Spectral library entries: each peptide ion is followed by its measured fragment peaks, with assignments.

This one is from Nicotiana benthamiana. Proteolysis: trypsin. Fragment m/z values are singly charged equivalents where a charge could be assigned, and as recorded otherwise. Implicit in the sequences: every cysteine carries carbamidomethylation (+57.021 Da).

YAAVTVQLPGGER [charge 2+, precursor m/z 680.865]
mass:129.102, int:8
mass:136.076, int:18, ann:imm. Y
mass:143.118, int:8
mass:147.113, int:4
mass:175.119, int:6, ann:y1+
mass:185.165, int:4
mass:200.139, int:22, ann:internal VQ-CO
mass:201.123, int:6, ann:internal VT
mass:207.113, int:15, ann:a2+
mass:228.134, int:14, ann:internal VQ
mass:235.108, int:40, ann:b2+
mass:254.150, int:9, ann:internal AVT-H2O
mass:260.197, int:4
mass:272.160, int:4, ann:internal AVT
mass:306.145, int:53, ann:b3+
mass:341.218, int:4, ann:internal VQL
mass:377.219, int:14, ann:a4+
mass:405.213, int:7, ann:b4+
mass:417.210, int:4
mass:422.155, int:7
mass:429.246, int:8
mass:488.250, int:11, ann:b5-H2O+
mass:498.230, int:5, ann:y5-NH3+
mass:506.258, int:5, ann:b5+
mass:515.257, int:46, ann:y5+
mass:587.315, int:7, ann:b6-H2O+
mass:628.340, int:23, ann:y6+
mass:701.392, int:8
mass:731.404, int:8
mass:739.374, int:7, ann:y7-NH3+
mass:756.399, int:51, ann:y7+
mass:795.472, int:5
mass:802.440, int:18
mass:814.477, int:17
mass:851.451, int:5
mass:855.468, int:36, ann:y8+
mass:956.515, int:100, ann:y9+
mass:1008.490, int:5
mass:1055.585, int:24, ann:y10+
mass:1126.620, int:19, ann:y11+
Confidence: 99%